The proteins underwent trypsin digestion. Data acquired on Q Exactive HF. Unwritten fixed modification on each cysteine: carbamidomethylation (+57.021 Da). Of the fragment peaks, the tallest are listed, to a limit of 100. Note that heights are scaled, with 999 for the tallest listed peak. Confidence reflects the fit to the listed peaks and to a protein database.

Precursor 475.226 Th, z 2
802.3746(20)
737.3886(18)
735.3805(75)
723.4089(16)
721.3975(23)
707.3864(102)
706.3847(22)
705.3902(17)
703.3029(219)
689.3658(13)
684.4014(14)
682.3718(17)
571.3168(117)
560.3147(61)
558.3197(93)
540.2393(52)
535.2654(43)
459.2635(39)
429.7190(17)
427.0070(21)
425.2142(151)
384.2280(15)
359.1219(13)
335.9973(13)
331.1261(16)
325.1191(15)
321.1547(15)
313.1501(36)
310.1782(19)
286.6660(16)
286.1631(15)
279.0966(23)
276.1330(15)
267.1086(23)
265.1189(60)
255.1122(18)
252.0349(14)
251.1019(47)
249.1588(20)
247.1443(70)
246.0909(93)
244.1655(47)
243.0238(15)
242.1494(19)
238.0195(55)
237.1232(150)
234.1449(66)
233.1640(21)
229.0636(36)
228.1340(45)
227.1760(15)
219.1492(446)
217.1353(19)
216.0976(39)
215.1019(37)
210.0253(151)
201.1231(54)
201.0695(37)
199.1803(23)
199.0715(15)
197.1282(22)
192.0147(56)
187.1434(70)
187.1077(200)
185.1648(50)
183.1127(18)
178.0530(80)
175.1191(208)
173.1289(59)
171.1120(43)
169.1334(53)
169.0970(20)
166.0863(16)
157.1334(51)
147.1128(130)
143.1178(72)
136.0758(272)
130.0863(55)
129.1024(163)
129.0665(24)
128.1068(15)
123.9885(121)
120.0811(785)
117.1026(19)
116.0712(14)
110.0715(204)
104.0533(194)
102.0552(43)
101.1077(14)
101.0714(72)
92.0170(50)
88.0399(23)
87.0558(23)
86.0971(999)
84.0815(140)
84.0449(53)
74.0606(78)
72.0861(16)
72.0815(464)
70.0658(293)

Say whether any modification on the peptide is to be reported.
The answer is no.

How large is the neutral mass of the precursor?
The m/z less the proton mass (1.00728), all multiplied by 2, is 948.437 Da.

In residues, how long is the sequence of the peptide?
7 residues.

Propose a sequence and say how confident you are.
FVYDSYR (prob. 0.99)

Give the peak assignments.
immonium V (72.0815); immonium D (88.0399); immonium F (120.0811); immonium Y (136.0758); y1+ (175.1191); a2+ (219.1492); b2+ (247.1443); y2-NH3+ (321.1547); y3+ (425.2142); y4+ (540.2393); y5+ (703.3029); y6+ (802.3746)

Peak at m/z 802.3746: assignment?
m/z 802.3746 is identified as y6+, representing the last 6 residues (VYDSYR), charge 1+.

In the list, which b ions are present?
b2.

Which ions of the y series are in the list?
y1, y3, y4, y5 and y6.

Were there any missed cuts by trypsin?
No site was missed.